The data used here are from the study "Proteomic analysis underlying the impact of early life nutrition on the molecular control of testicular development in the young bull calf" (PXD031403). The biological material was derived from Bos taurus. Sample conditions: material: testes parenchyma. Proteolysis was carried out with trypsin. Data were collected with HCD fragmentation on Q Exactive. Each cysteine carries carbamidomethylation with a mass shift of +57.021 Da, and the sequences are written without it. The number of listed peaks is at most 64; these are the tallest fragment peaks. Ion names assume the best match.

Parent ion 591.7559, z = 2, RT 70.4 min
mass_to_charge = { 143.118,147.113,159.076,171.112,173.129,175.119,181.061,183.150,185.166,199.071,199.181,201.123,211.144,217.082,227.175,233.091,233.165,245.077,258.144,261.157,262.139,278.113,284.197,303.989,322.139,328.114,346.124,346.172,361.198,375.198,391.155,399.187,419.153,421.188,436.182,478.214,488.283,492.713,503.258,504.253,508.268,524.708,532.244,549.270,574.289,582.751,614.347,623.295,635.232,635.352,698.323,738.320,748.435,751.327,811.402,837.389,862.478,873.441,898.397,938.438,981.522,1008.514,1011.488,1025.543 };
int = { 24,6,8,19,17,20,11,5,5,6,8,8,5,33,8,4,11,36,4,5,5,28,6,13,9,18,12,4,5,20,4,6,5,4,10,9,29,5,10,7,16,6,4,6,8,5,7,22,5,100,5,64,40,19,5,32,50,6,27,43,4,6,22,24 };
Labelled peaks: [(738.320, "y5"), (938.438, "y7"), (245.077, "b2"), (217.082, "a2"), (837.389, "y6"), (623.295, "y4"), (175.119, "y1"), (328.114, "b3-H2O"), (508.268, "y3"), (346.124, "b3"), (361.198, "y2"), (582.751, "parent-H2O(2+)")]
Likeliest peptide: DETVDDFWR (confidence 99%)
Mods: none; Formula: C52H71N13O19; Precursor error: -1.4 ppm; Explained intensity: 31%; Bond coverage: 7 of 8; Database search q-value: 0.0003; Protein: Receptor-type tyrosine-protein phosphatase C (PTPRC, A0AAA9S9Q3); Species: Bos taurus; Precursor neutral mass: 1181.497 Da
Looks chimeric with: AVLFCLSEDK (2+), giving y1 147.113, b2 171.112, y2 262.139, b3 284.197, y4 478.214, y6 751.327, y7 898.397, y8 1011.488